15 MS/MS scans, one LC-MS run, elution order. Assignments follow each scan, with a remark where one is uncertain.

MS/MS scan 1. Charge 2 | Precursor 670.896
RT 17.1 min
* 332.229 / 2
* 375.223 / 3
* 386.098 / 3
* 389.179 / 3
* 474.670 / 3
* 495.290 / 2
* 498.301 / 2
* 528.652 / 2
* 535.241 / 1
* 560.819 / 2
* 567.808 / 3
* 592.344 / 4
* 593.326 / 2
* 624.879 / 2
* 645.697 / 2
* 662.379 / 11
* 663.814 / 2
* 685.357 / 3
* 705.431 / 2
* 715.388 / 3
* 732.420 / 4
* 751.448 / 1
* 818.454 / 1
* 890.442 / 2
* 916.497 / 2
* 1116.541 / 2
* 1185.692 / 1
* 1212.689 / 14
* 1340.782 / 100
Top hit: RIRPPEPYKGK
Certainty: 0.90
Next best: -
Modified residues: none
Formula: C61H101N19O15
Backbone bonds with an ion: 3 of 10
From protein: Large ribosomal subunit protein uL6 (rplF, B8H4E9)
Organism: Caulobacter vibrioides
Peak annotations: 332.229 [y3], 375.223 [b6^2], 495.290 [y4], 560.819 [b9-NH3^2], 592.344 [y5], 662.379 [p-NH3^2], 732.420 [b6-NH3], 1340.782 [p]

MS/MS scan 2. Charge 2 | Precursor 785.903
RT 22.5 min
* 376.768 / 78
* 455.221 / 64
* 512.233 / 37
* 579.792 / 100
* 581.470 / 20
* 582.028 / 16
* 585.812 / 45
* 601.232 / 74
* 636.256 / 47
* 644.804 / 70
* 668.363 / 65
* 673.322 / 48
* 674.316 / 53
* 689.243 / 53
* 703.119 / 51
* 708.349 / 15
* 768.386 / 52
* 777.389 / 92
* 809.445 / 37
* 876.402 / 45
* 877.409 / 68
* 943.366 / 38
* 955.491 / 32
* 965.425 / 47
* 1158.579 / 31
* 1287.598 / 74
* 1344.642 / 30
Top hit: LLGEPGKGDSFHTGR
Certainty: 0.90
Next best: -
Modified residues: none
Formula: C68H107N21O22
Backbone bonds with an ion: 3 of 14
From protein: Membrane-bound aldehyde dehydrogenase, large subunit (CCNA_02352, A0A0H3CA84)
Organism: Caulobacter vibrioides
Peak annotations: 579.792 [y11^2], 777.389 [p-NH3^2], 876.402 [y8], 1158.579 [y11], 1344.642 [y13]

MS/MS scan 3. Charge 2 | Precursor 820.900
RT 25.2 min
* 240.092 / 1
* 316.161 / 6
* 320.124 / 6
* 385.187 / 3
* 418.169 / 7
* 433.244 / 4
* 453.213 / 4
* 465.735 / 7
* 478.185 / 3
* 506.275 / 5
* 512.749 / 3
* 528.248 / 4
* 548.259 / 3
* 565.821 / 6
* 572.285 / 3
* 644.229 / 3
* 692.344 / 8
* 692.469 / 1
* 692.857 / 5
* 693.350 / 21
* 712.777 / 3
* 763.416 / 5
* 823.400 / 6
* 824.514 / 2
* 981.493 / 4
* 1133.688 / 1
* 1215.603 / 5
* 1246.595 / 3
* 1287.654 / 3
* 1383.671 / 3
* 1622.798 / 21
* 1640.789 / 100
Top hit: EQPASFAFSKDSQAK
Certainty: 0.90
Next best: -
Modified residues: none
Formula: C72H109N19O25
Backbone bonds with an ion: 5 of 14
From protein: NADH-quinone oxidoreductase chain E (nuoE, A0A0H3C808)
Organism: Caulobacter vibrioides
Peak annotations: 240.092 [b2-H2O], 433.244 [y4], 548.259 [y5], 692.344 [y13^2], 981.493 [y9], 1215.603 [y11], 1383.671 [y13], 1640.789 [p]

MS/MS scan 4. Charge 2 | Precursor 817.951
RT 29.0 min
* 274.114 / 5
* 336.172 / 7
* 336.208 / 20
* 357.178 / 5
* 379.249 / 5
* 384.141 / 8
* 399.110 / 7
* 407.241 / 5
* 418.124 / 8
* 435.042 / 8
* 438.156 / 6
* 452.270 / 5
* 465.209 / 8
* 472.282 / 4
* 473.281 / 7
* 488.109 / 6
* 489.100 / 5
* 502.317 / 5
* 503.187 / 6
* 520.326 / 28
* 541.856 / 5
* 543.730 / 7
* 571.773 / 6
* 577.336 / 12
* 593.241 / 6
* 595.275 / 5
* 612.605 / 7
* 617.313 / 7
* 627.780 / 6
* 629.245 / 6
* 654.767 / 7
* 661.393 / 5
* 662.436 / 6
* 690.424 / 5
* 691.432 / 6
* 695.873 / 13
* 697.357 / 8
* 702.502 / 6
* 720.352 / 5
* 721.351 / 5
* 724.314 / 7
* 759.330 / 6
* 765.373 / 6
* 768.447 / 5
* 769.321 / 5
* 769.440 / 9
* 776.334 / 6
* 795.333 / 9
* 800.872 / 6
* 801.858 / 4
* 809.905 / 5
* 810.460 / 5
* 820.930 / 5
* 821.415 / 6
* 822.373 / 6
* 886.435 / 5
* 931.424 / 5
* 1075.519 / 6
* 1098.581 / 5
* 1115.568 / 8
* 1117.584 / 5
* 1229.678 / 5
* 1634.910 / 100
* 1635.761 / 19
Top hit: VVHAIGLSNSGGASIPR
Certainty: 0.90
Next best: -
Modified residues: none
Formula: C70H119N23O22
Backbone bonds with an ion: 6 of 16
From protein: Membrane spanning protein (CCNA_00312, A0A0H3C508)
Organism: Caulobacter vibrioides
Peak annotations: 336.208 [b3], 407.241 [b4], 472.282 [y4], 502.317 [b5-H2O], 520.326 [b5], 577.336 [b6], 617.313 [b14-NH3^2], 690.424 [b7], 1115.568 [y12]

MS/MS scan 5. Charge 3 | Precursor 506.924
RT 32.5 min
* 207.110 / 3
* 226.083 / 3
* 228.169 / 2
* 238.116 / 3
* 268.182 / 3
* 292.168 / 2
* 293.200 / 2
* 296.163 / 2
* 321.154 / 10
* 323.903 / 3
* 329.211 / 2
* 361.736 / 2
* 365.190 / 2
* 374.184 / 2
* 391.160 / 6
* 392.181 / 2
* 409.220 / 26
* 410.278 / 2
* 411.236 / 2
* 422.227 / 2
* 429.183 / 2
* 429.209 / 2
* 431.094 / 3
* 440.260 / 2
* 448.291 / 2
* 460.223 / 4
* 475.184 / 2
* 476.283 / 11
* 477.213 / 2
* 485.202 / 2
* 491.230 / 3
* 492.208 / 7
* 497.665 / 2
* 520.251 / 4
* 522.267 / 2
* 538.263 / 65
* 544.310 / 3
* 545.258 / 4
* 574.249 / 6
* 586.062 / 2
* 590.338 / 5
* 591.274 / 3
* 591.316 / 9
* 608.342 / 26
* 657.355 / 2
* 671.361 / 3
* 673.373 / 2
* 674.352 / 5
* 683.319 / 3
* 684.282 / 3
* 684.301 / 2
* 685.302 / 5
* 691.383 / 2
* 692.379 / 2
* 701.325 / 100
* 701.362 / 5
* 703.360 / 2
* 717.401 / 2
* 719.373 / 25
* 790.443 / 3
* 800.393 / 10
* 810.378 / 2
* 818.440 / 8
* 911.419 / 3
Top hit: KVTFDQVYEAYR
Certainty: 0.99
Next best: -
Modified residues: none
Formula: C70H103N17O21
Backbone bonds with an ion: 7 of 11
From protein: Methionine synthase (CCNA_02222, A0A0H3CBH9)
Organism: Caulobacter vibrioides
Peak annotations: 228.169 [b2], 296.163 [b5^2], 321.154 [y2-NH3], 391.160 [int. FDQ], 392.181 [int. VYE], 409.220 [y3], 448.291 [a4], 476.283 [b4], 492.208 [int. TFDQ], 520.251 [y4-H2O], 538.263 [y4], 591.316 [b5], 683.319 [y5-H2O], 684.301 [y5-NH3], 701.325 [y5], 701.362 [b6-H2O], 719.373 [b6], 790.443 [a7], 800.393 [y6], 818.440 [b7], 911.419 [y7-NH3]

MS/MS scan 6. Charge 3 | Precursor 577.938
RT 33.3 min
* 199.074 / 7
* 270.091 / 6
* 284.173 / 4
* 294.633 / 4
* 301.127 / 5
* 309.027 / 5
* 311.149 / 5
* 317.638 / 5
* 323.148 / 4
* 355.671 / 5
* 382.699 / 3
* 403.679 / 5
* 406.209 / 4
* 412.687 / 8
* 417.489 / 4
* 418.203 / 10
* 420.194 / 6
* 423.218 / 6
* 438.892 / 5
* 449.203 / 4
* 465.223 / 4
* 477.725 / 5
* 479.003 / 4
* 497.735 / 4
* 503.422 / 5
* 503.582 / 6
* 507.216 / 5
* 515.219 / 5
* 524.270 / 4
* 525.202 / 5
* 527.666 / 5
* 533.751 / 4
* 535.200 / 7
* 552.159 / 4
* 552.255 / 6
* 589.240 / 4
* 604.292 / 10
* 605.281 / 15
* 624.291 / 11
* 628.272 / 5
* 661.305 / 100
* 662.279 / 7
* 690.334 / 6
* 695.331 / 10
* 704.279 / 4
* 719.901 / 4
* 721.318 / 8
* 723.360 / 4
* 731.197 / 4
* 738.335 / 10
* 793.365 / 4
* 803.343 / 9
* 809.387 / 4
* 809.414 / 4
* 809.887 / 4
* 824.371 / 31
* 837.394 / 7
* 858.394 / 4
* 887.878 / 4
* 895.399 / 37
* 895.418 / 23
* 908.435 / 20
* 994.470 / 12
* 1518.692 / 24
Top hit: NVGGHSWVAYGWNER
Certainty: 0.99
Next best: -
Modified residues: none
Formula: C78H106N24O22
Backbone bonds with an ion: 10 of 14
From protein: Uncharacterized protein (CCNA_02217, A0A0H3CBH3)
Organism: Caulobacter vibrioides
Peak annotations: 301.127 [int. WN], 403.679 [y6-H2O^2], 412.687 [y6^2], 418.203 [y3], 465.223 [b5], 497.735 [y8^2], 552.255 [b6], 604.292 [y4], 661.305 [y5], 721.318 [b7-NH3], 738.335 [b7], 809.387 [y14^2], 809.887 [y14^2+i], 824.371 [y6], 837.394 [b8], 895.399 [y7], 908.435 [b9], 994.470 [y8], 1518.692 [y13]

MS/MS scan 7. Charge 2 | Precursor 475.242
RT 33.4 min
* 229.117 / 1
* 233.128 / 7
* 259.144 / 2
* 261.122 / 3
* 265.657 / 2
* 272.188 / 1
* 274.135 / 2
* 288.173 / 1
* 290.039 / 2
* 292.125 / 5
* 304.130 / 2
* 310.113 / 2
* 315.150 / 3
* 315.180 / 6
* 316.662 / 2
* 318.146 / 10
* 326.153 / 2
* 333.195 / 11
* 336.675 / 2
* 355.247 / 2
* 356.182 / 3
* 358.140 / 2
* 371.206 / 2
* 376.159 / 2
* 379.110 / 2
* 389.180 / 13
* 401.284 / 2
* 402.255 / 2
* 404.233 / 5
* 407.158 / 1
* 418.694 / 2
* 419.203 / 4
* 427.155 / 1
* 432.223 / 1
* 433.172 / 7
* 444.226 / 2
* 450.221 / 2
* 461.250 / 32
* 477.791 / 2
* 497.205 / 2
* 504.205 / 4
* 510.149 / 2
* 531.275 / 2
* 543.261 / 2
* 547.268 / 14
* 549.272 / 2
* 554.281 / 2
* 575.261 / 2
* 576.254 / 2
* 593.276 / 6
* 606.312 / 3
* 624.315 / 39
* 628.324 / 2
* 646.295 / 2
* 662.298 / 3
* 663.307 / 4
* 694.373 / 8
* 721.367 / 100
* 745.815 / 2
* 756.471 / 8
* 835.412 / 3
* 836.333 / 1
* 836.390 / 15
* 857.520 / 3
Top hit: LDPGQTYR
Certainty: 0.70
Next best: -
Peak annotations: 229.117 [b2], 418.694 [y7^2], 549.272 [y4-H2O], 624.315 [y5], 721.367 [y6], 836.390 [y7]

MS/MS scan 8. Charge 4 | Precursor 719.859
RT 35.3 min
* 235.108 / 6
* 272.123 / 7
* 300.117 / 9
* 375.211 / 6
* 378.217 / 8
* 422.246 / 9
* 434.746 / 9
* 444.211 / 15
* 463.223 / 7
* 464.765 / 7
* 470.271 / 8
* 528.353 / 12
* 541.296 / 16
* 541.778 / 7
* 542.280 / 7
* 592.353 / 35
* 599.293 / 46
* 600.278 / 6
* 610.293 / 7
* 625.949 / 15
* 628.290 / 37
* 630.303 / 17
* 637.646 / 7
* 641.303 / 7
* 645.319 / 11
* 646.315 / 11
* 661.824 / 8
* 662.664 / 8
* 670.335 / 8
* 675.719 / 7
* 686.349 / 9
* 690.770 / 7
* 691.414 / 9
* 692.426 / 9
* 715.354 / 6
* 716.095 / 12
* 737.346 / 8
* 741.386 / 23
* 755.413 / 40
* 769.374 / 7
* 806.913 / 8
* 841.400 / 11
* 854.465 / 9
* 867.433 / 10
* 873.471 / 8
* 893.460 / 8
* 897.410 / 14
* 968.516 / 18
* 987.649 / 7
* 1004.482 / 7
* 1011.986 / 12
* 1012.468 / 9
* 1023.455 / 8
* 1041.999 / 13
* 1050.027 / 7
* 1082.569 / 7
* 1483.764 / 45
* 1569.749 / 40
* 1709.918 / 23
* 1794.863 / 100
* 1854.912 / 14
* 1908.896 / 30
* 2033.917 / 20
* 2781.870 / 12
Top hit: AEKDPSILNNPQNEEEEALYAVM[+15.9949]KK
Certainty: 0.99
Next best: -
Modified residues: oxidation on M23
Formula: C123H198N32O45S
Backbone bonds with an ion: 12 of 24
From protein: Adenosylhomocysteinase (ahcY, Q9ABH0)
Organism: Caulobacter vibrioides
Peak annotations: 235.108 [int. YA], 378.217 [y6^2], 422.246 [y3], 434.746 [y7^2], 444.211 [b4], 470.271 [y8^2], 528.353 [y5-CH4SO], 541.778 [b10^2], 542.280 [b10^2+i], 592.353 [y5], 610.293 [b6-H2O], 628.290 [b6], 645.319 [b12-H2O^2], 691.414 [y6-CH4SO], 715.354 [p-H2O^4], 741.386 [b7], 755.413 [y6], 854.465 [b8], 968.516 [b9], 1011.986 [y17^2], 1082.569 [b10], 1569.749 [y13], 1794.863 [y15], 1908.896 [y16]

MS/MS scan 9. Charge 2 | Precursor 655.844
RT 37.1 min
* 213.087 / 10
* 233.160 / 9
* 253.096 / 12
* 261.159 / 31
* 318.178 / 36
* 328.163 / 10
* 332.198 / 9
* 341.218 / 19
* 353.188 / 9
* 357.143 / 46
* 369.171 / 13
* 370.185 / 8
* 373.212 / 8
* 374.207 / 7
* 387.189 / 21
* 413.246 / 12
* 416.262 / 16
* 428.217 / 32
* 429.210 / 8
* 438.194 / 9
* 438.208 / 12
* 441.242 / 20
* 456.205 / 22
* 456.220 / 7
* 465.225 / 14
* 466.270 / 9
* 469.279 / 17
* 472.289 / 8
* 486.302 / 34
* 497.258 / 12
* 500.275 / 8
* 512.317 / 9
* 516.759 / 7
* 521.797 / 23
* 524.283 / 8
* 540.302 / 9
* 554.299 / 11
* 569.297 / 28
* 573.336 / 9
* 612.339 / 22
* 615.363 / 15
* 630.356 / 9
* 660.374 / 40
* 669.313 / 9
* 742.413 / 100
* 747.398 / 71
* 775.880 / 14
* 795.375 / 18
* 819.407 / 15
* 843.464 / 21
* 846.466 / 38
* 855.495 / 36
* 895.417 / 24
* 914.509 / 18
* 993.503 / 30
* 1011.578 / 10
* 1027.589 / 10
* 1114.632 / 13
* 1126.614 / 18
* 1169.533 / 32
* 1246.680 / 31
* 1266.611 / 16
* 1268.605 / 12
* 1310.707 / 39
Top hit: GFLM[+15.9949]VSSSPLTR
Certainty: 0.99
Next best: -
Modified residues: oxidation on M4
Formula: C57H95N15O18S
Backbone bonds with an ion: 6 of 11
From protein: Lipoyl synthase (lipA, B8GW82)
Organism: Caulobacter vibrioides
Peak annotations: 318.178 [b3], 374.207 [y7^2], 465.225 [b4], 469.279 [y4-NH3], 486.302 [y4], 497.258 [y9^2], 573.336 [y5], 660.374 [y6], 747.398 [y7], 846.466 [y8], 993.503 [y9]

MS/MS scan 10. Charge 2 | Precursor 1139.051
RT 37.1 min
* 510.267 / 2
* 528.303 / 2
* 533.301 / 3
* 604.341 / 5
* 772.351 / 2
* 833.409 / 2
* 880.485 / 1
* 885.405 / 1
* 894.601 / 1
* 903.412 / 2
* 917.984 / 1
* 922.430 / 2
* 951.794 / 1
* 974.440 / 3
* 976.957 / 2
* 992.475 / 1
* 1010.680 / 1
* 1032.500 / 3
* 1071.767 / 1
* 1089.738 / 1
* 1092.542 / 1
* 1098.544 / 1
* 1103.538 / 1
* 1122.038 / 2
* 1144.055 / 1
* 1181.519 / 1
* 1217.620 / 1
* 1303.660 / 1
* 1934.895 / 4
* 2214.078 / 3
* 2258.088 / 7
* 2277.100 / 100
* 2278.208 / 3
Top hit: NPIQM[+15.9949]ATMASIAAQNDAGSTLR
Certainty: 0.75
Next best: NPIQMATM[+15.9949]ASIAAQNDAGSTLR [0.15]
The fragments leave the site open.
From protein: Type I protein secretion ATP-binding protein RsaD (rsaD, A0A0H3C5F7)
Organism: Caulobacter vibrioides
Peak annotations, assuming the first: 533.301 [y5], 604.341 [y6], 772.351 [b7], 833.409 [y8], 885.405 [b8-H2O], 903.412 [b8], 974.440 [b9], 976.957 [y19^2], 1032.500 [y10], 1103.538 [y11], 1303.660 [y13], 1934.895 [y19-H2O], 2277.100 [p]

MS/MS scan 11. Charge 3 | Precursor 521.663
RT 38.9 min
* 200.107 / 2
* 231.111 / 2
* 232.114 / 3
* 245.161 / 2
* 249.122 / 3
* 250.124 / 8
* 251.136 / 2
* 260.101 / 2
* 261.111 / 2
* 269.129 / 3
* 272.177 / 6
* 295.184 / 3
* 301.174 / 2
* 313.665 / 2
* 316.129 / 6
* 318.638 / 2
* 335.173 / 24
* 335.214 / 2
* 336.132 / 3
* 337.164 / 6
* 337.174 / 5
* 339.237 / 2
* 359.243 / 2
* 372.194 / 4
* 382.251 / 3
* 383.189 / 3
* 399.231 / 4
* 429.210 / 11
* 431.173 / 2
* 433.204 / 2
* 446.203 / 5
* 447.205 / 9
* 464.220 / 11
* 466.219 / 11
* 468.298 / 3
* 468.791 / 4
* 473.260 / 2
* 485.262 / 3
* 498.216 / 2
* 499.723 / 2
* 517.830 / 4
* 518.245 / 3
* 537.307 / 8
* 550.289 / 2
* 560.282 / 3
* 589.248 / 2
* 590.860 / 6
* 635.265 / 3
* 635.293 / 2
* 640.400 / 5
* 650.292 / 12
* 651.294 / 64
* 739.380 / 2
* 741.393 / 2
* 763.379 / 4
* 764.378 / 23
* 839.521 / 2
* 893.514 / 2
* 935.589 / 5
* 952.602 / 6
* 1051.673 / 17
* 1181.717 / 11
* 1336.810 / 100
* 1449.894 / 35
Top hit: LLGVEVPIRGQIIR
Certainty: 0.99
Next best: -
Modified residues: none
Formula: C71H127N21O18
Backbone bonds with an ion: 7 of 13
From protein: NADH-quinone oxidoreductase subunit D (nuoD, Q9A6X4)
Organism: Caulobacter vibrioides
Peak annotations: 468.298 [y8-NH3^2], 517.830 [b10^2], 590.860 [y10^2], 640.400 [y11^2], 935.589 [y8-NH3], 952.602 [y8], 1051.673 [y9], 1336.810 [y12], 1449.894 [y13]

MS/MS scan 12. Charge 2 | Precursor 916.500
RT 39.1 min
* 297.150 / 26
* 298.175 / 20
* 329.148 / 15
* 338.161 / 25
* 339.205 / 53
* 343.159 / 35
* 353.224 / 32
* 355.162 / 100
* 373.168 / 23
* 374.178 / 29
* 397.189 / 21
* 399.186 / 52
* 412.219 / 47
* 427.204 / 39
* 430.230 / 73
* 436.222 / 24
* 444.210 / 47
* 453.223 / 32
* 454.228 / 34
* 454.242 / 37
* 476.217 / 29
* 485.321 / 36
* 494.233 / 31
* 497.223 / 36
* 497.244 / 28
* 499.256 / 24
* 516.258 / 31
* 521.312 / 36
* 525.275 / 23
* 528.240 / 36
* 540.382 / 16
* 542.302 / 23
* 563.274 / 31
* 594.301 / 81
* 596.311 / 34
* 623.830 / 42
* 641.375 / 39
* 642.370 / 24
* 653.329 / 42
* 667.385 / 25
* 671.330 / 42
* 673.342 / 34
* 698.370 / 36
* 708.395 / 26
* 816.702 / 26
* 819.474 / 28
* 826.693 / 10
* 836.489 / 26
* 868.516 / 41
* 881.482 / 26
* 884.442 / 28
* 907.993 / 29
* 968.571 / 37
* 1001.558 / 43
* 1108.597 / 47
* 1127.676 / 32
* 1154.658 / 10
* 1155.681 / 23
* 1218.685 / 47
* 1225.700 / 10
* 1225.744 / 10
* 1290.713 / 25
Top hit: VGDTVAAGQTLLIVEAM[+15.9949]K
Certainty: 0.90
Next best: -
Modified residues: oxidation on M17
Formula: C79H138N20O27S
Backbone bonds with an ion: 5 of 17
From protein: Biotin carboxyl carrier protein of acetyl-CoA carboxylase (CCNA_01960, A0A0H3C9I8)
Organism: Caulobacter vibrioides
Peak annotations: 355.162 [b4-H2O], 373.168 [b4], 430.230 [y4-CH4SO], 454.228 [b5-H2O], 476.217 [y4-H2O], 494.233 [y4], 525.275 [b6-H2O], 596.311 [b7-H2O], 653.329 [b8-H2O], 671.330 [b8], 819.474 [y7], 907.993 [p-NH3^2], 1108.597 [b12-H2O], 1218.685 [y11]

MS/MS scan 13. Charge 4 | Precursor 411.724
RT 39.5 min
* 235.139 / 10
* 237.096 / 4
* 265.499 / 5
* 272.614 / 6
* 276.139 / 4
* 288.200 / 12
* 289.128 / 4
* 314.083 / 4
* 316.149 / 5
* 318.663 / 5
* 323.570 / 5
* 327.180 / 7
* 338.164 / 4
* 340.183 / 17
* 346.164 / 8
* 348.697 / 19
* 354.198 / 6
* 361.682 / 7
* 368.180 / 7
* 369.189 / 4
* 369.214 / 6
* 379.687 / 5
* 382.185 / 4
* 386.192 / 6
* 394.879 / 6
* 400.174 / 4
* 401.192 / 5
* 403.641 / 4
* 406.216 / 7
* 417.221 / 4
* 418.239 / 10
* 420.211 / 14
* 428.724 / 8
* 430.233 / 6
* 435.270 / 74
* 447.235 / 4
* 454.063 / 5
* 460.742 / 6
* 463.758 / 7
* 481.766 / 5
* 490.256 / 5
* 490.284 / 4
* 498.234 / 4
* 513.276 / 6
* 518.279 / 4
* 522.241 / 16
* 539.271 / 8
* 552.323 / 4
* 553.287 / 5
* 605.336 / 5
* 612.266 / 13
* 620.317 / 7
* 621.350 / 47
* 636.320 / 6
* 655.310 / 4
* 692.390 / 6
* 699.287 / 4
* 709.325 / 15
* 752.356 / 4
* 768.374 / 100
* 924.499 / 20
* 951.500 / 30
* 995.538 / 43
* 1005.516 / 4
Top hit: RQDRPDAIAWFLR
Certainty: 0.99
Next best: -
Modified residues: none
Formula: C74H114N24O19
Backbone bonds with an ion: 7 of 12
From protein: Conserved hypothetical cytosolic protein (CCNA_03401, A0A0H3CET9)
Organism: Caulobacter vibrioides
Peak annotations: 288.200 [y2], 318.663 [b5-NH3^2], 327.180 [b5^2], 369.189 [int. DRP], 382.185 [b3-H2O], 418.239 [y3-NH3], 420.211 [b7^2], 435.270 [y3], 447.235 [int. WFL], 518.279 [int. IAWF], 539.271 [b4-NH3], 621.350 [y4], 636.320 [b5-NH3], 692.390 [y5], 768.374 [b6], 1005.516 [b9-H2O]

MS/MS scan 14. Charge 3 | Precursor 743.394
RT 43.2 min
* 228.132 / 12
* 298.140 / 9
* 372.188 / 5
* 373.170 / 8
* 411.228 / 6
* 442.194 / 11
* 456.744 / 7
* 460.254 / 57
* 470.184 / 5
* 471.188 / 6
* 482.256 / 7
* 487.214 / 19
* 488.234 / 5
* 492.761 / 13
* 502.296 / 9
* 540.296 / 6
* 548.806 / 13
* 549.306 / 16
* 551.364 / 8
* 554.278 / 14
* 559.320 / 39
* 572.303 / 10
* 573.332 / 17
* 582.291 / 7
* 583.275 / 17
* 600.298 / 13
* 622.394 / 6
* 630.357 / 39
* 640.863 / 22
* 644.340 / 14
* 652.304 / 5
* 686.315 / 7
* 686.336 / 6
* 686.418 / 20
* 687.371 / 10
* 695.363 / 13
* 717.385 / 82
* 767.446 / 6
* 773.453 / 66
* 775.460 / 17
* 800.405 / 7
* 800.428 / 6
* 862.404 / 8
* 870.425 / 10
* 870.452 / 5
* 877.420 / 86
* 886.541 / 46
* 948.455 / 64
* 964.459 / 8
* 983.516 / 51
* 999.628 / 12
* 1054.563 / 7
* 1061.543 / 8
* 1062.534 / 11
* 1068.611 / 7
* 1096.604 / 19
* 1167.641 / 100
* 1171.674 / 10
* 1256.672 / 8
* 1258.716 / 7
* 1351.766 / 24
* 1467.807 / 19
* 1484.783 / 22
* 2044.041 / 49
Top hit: AIDTSRPELLALAC[+57.0215]SAVGIDR
Certainty: 0.99
Next best: -
Modified residues: carbamidomethylation on C14
Formula: C94H162N28O32S
Backbone bonds with an ion: 13 of 20
From protein: Cell development regulator SpmY (spmY, A0A0H3C7R4)
Organism: Caulobacter vibrioides
Peak annotations: 460.254 [y4], 488.234 [b5], 540.296 [b10-NH3^2], 548.806 [b10^2], 549.306 [b10^2+i], 559.320 [y5], 630.357 [y6], 640.863 [b12^2], 644.340 [b6], 717.385 [y7], 870.425 [b8], 877.420 [y8], 948.455 [y9], 983.516 [b9], 1061.543 [y10], 1068.611 [a10], 1096.604 [b10], 1167.641 [b11], 1351.766 [b13], 2044.041 [y19]
Likely co-fragmented peptide: GGLPLLAPM[+15.9949]SEVAGR (2+, m/z 742.40): 228.132 [b3], 622.394 [b7], 862.404 [y8], 1256.672 [y12]

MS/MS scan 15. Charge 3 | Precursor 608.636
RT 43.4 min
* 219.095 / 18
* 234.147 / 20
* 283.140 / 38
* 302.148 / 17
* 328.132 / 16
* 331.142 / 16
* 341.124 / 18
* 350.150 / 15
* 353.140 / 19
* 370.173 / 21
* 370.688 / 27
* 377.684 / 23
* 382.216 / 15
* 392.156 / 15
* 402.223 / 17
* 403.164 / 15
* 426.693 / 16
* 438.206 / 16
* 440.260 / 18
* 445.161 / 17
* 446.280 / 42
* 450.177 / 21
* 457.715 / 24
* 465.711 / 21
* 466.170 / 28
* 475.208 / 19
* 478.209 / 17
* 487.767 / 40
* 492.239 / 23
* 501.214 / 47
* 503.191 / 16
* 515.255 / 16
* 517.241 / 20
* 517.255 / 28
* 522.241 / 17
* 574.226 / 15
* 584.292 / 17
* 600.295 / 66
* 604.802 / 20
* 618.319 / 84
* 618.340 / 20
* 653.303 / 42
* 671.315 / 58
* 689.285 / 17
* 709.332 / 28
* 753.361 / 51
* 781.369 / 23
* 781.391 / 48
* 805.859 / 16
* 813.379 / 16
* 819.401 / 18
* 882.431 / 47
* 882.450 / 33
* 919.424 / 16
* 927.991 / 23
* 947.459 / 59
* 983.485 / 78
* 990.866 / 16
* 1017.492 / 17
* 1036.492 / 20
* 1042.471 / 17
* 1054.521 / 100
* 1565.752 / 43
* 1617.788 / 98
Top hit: AVSPANMVATTYGDWLK
Certainty: 0.90
Next best: -
Modified residues: none
Formula: C82H126N20O25S
Backbone bonds with an ion: 7 of 16
From protein: Alkaline phosphatase (CCNA_02545, A0A0H3CCE1)
Organism: Caulobacter vibrioides
Peak annotations: 283.140 [int. PAN], 370.173 [int. SPAN], 446.280 [y3], 492.239 [y8^2], 618.319 [y5], 653.303 [b7-H2O], 671.315 [b7], 753.361 [b8-NH3], 781.391 [y6], 882.431 [y7], 983.485 [y8], 1036.492 [y9-H2O], 1054.521 [y9]

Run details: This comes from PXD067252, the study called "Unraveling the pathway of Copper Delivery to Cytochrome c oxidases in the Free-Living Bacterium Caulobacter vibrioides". Sampled organism(s): Caulobacter vibrioides NA1000. Experimental condition: strain: NA1000; material: whole cells. The sample was digested using trypsin. The spectra were recorded on timsTOF Pro.